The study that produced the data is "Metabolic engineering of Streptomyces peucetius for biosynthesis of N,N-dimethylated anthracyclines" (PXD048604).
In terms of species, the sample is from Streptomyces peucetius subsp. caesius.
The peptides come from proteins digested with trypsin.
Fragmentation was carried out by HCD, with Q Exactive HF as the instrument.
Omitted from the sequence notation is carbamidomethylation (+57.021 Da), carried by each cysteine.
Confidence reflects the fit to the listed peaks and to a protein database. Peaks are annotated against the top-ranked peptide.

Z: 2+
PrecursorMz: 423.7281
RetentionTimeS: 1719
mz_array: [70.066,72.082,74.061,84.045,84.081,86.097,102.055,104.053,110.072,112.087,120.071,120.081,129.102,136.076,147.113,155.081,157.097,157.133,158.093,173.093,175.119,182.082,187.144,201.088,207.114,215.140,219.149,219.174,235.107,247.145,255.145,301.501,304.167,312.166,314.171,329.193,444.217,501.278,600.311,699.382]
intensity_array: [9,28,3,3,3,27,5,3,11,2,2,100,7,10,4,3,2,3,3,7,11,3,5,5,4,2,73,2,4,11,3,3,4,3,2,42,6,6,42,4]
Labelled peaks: immonium P (70.066), immonium V (72.082), immonium R-NH3 (112.087), immonium F (120.081), internal VG-CO (129.102), internal GP (155.081), internal VG (157.097), y1-NH3+ (158.093), y1+ (175.119), a2+ (219.149), b2+ (247.145), y2-NH3+ (255.145), b3+ (304.167), y3-NH3+ (312.166), y3+ (329.193), y4+ (444.217), y6+ (600.311), y7+ (699.382)
Interpretation: FVGVDGPR
How sure: near certain
Modifications: none | Molecular formula: C38H59N11O11 | Calculated mass: 845.4396 Da | Mass error: +2.5 ppm | Intensity explained: 75% | Bond coverage: 6 of 7 | Organism: Streptomyces peucetius | Residues whose order the peaks leave open: G6-P7